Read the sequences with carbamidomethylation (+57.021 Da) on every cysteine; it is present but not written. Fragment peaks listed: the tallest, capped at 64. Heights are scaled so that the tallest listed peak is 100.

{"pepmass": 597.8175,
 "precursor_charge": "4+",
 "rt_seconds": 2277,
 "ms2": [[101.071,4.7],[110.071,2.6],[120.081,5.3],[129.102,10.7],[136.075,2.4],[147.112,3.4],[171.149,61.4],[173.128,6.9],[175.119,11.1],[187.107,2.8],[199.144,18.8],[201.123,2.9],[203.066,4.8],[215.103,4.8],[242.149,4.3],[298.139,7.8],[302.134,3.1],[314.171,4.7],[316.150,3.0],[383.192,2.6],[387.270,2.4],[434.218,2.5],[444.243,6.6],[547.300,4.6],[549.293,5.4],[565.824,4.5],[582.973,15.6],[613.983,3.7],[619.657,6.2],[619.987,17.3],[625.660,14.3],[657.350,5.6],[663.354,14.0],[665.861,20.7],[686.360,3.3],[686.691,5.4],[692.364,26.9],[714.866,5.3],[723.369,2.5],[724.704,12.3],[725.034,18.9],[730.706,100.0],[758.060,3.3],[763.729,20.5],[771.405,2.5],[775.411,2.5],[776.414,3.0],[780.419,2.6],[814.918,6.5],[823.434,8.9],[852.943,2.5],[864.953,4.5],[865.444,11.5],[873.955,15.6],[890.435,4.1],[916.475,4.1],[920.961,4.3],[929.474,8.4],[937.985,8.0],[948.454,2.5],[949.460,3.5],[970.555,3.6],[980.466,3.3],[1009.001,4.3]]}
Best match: VVDSLQTSLDAETRSRNEVLR (prob. 0.99)
Modifications: none
Chemical formula: C98H170N32O37
Share of listed intensity explained: 76%
Bonds covered: 12 of 20
Species: Homo sapiens
Observed mass: 2387.241 Da
Stretches of unproven order: S8-L9, A11-E12, T13-E18, V19-L20
Annotated peaks: y(1) (175.119), y(3) (387.270), y(9) 2+ (565.824), y(11) 2+ (665.861), y(11) 3+ (444.243), y(12) 2+ (723.369), y(14) 2+ (823.434), y(14) 3+ (549.293), y(15) 2+ (873.955), y(15) 3+ (582.973), y(16) 2+ (937.985), y(16) 3+ (625.660), y(17) 3+ (663.354), y(18) 3+ (692.364), y(19) 3+ (730.706), y(20) 3+ (763.729), b(2) (199.144), b(3) (314.171), y(11)-NH3 2+ (657.350), y(12)-NH3 2+ (714.866), y(13)-NH3 2+ (771.405), y(14)-NH3 2+ (814.918), y(15)-H2O 2+ (864.953), y(15)-NH3 2+ (865.444), y(16)-NH3 2+ (929.474), b(4)-H2O (383.192), a(2) (171.149), internal SL-CO (173.128), internal VD-CO (187.107), internal SL (201.123), internal DS (203.066), internal VD (215.103), internal LQ (242.149), internal DSL-H2O (298.139), internal VDS (302.134), internal DSL (316.150), immonium Q (101.071)

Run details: Origin (species): Homo sapiens. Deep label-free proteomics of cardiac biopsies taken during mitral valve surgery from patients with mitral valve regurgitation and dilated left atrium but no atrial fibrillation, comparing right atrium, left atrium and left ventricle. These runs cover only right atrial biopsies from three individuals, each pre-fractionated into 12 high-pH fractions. Proteolytic enzyme: trypsin. Spectra from Q Exactive, fragmentation method HCD.